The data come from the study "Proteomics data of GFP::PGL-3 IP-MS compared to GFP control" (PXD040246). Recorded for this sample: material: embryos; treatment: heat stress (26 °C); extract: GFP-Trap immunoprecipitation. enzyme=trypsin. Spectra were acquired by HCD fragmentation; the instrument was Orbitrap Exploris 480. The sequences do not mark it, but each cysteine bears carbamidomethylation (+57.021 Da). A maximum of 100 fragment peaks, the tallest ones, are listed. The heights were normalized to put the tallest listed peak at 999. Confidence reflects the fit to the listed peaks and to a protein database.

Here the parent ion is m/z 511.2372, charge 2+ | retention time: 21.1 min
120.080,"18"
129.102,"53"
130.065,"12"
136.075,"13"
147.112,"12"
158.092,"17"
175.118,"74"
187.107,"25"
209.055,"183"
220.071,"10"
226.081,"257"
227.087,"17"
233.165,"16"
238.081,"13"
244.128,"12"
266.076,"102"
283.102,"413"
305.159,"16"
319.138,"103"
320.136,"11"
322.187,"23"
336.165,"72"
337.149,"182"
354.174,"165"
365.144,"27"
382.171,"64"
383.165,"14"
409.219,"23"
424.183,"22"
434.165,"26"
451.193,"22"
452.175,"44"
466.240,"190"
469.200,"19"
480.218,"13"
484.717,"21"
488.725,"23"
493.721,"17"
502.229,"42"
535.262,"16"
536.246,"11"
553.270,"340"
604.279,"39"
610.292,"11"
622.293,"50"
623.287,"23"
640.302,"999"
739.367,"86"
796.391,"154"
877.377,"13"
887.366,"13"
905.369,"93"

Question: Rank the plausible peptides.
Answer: [-17.0265]-QNGVSSGSFR (very high, 99%)

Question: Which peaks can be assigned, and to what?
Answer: 120.080 is imm. F; 158.092 is y1-NH3; 175.118 is y1; 187.107 is int(VS); 209.055 is b2-NH3; 226.081 is b2; 227.087 is b2 isotope; 244.128 is int(GVS); 266.076 is b3-NH3; 283.102 is b3; 305.159 is y2-NH3; 322.187 is y2; 354.174 is a4; 365.144 is b4-NH3; 382.171 is b4; 409.219 is y3; 451.193 is b5-H2O; 452.175 is b5-NH3; 466.240 is y4; 469.200 is b5; 502.229 is precursor-H2O(2+); 535.262 is y5-H2O; 536.246 is y5-NH3; 553.270 is y5; 622.293 is y6-H2O; 640.302 is y6; 739.367 is y7; 796.391 is y8